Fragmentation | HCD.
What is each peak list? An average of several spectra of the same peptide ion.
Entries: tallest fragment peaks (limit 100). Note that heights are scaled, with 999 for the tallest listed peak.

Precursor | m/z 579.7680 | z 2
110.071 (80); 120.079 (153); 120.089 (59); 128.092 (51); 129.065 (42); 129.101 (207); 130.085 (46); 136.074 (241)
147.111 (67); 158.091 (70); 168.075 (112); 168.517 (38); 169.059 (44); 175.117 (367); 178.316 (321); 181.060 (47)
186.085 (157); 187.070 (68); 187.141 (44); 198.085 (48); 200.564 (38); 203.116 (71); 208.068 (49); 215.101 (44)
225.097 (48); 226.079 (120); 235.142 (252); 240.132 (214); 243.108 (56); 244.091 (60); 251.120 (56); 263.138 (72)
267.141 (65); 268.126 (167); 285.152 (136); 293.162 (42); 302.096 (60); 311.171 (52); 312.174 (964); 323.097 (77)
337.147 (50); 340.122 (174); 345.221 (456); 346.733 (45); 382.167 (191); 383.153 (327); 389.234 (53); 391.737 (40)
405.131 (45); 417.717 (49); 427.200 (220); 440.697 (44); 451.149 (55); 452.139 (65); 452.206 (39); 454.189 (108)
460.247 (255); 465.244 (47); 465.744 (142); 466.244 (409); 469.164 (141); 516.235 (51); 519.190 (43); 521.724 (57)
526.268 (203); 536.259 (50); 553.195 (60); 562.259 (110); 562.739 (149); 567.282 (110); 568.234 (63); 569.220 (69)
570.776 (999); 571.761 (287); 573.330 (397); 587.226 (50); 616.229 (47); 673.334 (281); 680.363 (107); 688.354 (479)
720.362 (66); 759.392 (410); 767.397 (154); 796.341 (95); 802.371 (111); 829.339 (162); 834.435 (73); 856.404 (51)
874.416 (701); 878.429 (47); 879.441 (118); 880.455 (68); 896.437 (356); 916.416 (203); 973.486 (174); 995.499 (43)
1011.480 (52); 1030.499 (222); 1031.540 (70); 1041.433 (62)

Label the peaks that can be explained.
175.117 [y1 +R], 312.174 [y2 +H], 427.200 [y3 +D], 526.268 [y4 +V], 673.334 [y5 +F], 802.371 [y6 +E], 916.416 [y7 +N], 243.108 [b2 +QN], 158.091 [y1-NH3], 225.097 [b2-H2O], 226.079 [b2-NH3], 340.122 [b3-NH3], 469.164 [b4-NH3], 616.229 [b5-NH3], 829.339 [b7-H2O], 110.071 [immonium H], 120.079 [immonium F]

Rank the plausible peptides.
- QNNEFVDHR - confident

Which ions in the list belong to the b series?
b2.

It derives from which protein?
Formyltetrahydrofolate deformylase (purU, P37051), residues 36 to 44.